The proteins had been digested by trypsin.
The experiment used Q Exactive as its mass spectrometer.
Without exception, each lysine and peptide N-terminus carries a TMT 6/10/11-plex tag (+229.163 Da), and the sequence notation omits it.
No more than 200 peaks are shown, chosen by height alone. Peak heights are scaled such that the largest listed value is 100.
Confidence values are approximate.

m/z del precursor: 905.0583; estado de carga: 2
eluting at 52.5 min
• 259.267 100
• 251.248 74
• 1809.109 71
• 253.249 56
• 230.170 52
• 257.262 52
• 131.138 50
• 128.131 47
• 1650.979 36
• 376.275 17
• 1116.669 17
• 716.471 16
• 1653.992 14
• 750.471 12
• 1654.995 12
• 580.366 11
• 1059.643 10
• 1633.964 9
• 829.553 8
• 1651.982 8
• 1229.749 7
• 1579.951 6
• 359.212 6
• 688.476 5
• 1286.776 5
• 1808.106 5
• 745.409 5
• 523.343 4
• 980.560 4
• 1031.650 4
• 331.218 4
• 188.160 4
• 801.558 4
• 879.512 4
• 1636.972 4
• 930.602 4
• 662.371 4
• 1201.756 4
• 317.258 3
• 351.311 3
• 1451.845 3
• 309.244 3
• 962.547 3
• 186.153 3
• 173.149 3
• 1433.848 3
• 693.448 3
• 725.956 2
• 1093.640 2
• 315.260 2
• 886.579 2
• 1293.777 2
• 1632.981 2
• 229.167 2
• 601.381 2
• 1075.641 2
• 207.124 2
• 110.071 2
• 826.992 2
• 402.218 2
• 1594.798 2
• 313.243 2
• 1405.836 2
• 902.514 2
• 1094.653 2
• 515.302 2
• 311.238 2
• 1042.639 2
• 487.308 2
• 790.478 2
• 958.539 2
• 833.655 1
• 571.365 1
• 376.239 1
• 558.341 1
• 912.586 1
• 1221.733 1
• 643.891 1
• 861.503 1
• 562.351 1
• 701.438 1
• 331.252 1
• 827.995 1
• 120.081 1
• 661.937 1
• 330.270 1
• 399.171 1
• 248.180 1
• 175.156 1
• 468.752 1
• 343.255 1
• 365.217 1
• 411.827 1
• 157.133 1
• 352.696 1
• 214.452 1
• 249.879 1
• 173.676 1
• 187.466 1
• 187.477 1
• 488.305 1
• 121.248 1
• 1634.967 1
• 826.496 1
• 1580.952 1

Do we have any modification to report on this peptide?
Modifications to report: none.

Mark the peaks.
120.081 -> F immonium, 128.131 -> reporter, 131.138 -> reporter, 230.170 -> cleaved tag, 331.218 -> a1, 359.212 -> b1, 376.275 -> y1, 523.343 -> y2, 562.351 -> y3-18, 580.366 -> y3, 643.891 -> b8^2+, 688.476 -> a2, 693.448 -> y4, 701.438 -> int(KLTE), 716.471 -> b2, 725.956 -> y9^2+, 750.471 -> y5, 801.558 -> a3, 829.553 -> b3, 861.503 -> y6-18, 879.512 -> y6, 912.586 -> b4-18, 930.602 -> b4, 962.547 -> y7-18, 980.560 -> y7, 1031.650 -> a5, 1059.643 -> b5, 1075.641 -> y8-18, 1093.640 -> y8, 1094.653 -> y8 isotope, 1116.669 -> b6, 1201.756 -> a7, 1229.749 -> b7, 1286.776 -> b8, 1405.836 -> a9, 1433.848 -> b9, 1809.109 -> prec

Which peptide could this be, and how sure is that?
1. EKLTEGLGFK: 0.99

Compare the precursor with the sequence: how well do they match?
theoretical_mz=905.0581; error=+0.2 ppm.